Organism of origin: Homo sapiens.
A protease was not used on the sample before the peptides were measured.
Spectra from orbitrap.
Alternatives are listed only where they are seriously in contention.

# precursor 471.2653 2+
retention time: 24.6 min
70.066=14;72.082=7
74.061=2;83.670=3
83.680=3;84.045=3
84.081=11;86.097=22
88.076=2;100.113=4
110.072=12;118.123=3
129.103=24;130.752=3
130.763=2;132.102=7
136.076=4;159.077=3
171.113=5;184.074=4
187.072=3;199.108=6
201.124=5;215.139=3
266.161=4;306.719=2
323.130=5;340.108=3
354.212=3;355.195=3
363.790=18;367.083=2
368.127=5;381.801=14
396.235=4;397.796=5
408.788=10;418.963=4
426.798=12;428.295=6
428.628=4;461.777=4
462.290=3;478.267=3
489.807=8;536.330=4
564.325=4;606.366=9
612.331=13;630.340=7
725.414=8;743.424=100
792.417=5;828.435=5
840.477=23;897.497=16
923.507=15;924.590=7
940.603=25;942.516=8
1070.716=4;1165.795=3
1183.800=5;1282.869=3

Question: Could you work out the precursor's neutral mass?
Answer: The value is 940.516 Da, the product of (m/z − 1.00728) and 2.

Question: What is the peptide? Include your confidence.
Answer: TPHKKSML (prob. 0.99)

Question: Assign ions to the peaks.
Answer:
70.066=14 immonium P;72.082=7 none
74.061=2 a1;83.670=3 none
83.680=3 none;84.045=3 none
84.081=11 immonium K-17;86.097=22 immonium L/I
88.076=2 none;100.113=4 none
110.072=12 immonium H;118.123=3 none
129.103=24 none;130.752=3 none
130.763=2 none;132.102=7 y1
136.076=4 none;159.077=3 none
171.113=5 a2;184.074=4 none
187.072=3 none;199.108=6 b2
201.124=5 none;215.139=3 none
266.161=4 none;306.719=2 none
323.130=5 none;340.108=3 none
354.212=3 none;355.195=3 none
363.790=18 none;367.083=2 none
368.127=5 none;381.801=14 none
396.235=4 none;397.796=5 none
408.788=10 none;418.963=4 none
426.798=12 none;428.295=6 none
428.628=4 none;461.777=4 none
462.290=3 none;478.267=3 y4
489.807=8 none;536.330=4 none
564.325=4 none;606.366=9 y5
612.331=13 none;630.340=7 none
725.414=8 y6-18;743.424=100 y6
792.417=5 b7-18;828.435=5 none
840.477=23 y7;897.497=16 none
923.507=15 none;924.590=7 none
940.603=25 none;942.516=8 none
1070.716=4 none;1165.795=3 none
1183.800=5 none;1282.869=3 none